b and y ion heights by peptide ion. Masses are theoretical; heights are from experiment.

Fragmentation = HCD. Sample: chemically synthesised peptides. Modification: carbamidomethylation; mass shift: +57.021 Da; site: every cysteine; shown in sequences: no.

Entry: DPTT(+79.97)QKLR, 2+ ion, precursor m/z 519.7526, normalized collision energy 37
[175.12, 100.0] <y1>
[213.09, 31.0] <b2>
[288.20, 44.0] <y2>
[314.13, 26.0] <b3>
[416.30, 45.0] <y3>
[462.24, 51.0] <y7(2+)>
[544.36, 99.0] <y4>
[826.42, 12.0] <y6>

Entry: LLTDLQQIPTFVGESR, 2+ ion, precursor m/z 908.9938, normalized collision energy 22
[262.15, 3.0] <y2>
[443.25, 6.0] <b4>
[448.22, 14.0] <y4>
[547.28, 5.0] <y5>
[556.33, 7.0] <b5>
[684.39, 9.0] <b6>
[694.35, 3.0] <y6>
[795.40, 4.0] <y7>
[795.91, 6.0] <y14(2+)>
[812.45, 18.0] <b7>
[892.45, 100.0] <y8>
[925.54, 45.0] <b8>
[1005.54, 19.0] <y9>
[1133.59, 16.0] <y10>
[1261.65, 13.0] <y11>
[1270.70, 2.0] <b11>
[1369.77, 6.0] <b12>
[1374.74, 2.0] <y12>
[1489.76, 2.0] <y13>
[1590.81, 1.0] <y14>

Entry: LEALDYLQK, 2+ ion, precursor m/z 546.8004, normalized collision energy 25
[147.11, 5.0] <y1>
[243.13, 80.0] <b2>
[275.17, 5.0] <y2>
[314.17, 22.0] <b3>
[388.26, 4.0] <y3>
[425.74, 2.0] <y7(2+)>
[427.26, 2.0] <b4>
[490.26, 1.0] <y8(2+)>
[542.28, 2.0] <b5>
[551.32, 9.0] <y4>
[666.35, 22.0] <y5>
[705.35, 2.0] <b6>
[779.43, 20.0] <y6>
[850.47, 100.0] <y7>
[979.51, 16.0] <y8>